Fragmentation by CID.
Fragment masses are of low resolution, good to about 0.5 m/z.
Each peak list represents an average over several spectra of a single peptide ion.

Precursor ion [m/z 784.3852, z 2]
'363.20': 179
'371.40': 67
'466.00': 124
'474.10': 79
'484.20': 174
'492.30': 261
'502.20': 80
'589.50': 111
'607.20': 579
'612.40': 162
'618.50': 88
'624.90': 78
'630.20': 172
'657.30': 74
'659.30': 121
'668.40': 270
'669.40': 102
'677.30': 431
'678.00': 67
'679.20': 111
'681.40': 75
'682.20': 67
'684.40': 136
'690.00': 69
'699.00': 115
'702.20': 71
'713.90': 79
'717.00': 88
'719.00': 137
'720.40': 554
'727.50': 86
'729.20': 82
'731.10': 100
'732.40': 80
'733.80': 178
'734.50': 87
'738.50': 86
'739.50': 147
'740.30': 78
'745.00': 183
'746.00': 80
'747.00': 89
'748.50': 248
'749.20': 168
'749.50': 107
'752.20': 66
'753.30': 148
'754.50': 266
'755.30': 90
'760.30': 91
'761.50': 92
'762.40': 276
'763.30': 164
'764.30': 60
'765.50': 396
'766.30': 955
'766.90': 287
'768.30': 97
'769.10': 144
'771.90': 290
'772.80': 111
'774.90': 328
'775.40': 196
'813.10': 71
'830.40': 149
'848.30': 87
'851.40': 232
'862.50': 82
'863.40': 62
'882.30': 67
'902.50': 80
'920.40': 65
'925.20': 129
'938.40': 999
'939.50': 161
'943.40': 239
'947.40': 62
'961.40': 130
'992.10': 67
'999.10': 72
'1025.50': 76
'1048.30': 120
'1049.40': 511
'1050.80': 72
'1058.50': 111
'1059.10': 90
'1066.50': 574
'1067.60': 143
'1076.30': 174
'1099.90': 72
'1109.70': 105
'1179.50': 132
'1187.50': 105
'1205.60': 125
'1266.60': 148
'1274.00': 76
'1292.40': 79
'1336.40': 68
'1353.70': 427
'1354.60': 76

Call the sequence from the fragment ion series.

The precursor has m/z 784.3852 and charge 2+, which gives a neutral mass of 1566.756 Da.

Reading from the C-terminal end, the y series starts at water plus a proton (19.018):
y? 363.20: +344.18 = a stretch of undetermined residues
y? 492.30: +129.10 = E
y? 607.20: +114.90 = D
y? 720.40: +113.20 = L/I
y? 851.40: +131.00 = M
y? 938.40: +87.00 = S
y? 1066.50: +128.10 = K/Q
y? 1179.50: +113.00 = L/I
y? 1266.60: +87.10 = S
y? 1353.70: +87.10 = S
Delta (MH+ - last y): 214.06 = a mass that would fit D + V, or L/I + T

b ladder from the N-terminus, baseline proton = 1.007:
b? 502.20: +501.19 = a stretch of undetermined residues
b? 1205.60: +703.40 = a stretch of undetermined residues
Going from the last b ion to the whole peptide (MH+ minus water): 344.15 = a stretch of undetermined residues

That gives [214.06]SSL(K/Q)SMLDE[344.18]; these steps do not settle the rest. L = Leu or Ile.

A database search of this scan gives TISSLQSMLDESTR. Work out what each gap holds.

- TI: calculated 214.132, observed 214.06
- STR: calculated 344.181, observed 344.18
The peptide's calculated mass is 1566.756 Da.

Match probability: 99%
Identified fragments: 363.20 y3+ +STR | 492.30 y4+ +E | 607.20 y5+ +D | 720.40 y6+ +L | 851.40 y7+ +M | 938.40 y8+ +S | 1066.50 y9+ +Q | 1179.50 y10+ +L | 1266.60 y11+ +S | 1353.70 y12+ +S | 677.30 y12++ | 502.20 b5+ | 1205.60 b11+ | 920.40 y8-H2O+ | 624.90 y11-H2O++ | 484.20 b5-H2O+ | 612.40 b6-H2O+ | 830.40 b8-H2O+ | 943.40 b9-H2O+ | 1058.50 b10-H2O+ | 1187.50 b11-H2O+ | 774.90 precursor-H2O++ | 939.50 y8+ isotope | 1067.60 y9+ isotope | 1354.60 y12+ isotope